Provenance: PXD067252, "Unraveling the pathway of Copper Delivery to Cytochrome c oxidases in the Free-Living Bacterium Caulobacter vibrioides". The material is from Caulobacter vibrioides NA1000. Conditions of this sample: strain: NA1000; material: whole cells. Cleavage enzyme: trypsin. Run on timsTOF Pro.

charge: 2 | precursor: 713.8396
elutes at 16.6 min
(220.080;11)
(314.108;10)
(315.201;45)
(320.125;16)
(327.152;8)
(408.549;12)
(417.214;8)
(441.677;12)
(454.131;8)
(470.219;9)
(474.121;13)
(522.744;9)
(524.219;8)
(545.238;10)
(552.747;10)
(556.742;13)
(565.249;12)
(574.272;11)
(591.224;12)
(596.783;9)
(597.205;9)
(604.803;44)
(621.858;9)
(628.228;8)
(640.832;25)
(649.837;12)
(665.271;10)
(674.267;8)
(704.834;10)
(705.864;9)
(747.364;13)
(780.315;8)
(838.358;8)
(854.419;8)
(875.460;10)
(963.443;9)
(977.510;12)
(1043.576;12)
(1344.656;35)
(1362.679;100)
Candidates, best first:
- M(ox)ATMTGM(ox)VEKPAK (prob. 0.85)
Calculated monoisotopic mass: 1425.6666 Da | Error: -1.4 ppm | Taxon: Caulobacter vibrioides | Order not shown by the fragments: M1-A2, M4-T5, G6-K10, P11-K13
Assigned peaks: y3 (315.201), b3 (320.125), b6-CH4SO (545.238), b10(2+) (556.742), b6-H2O (591.224), y11(2+) (604.803), prec-H2O(2+) (704.834), y8 (875.460)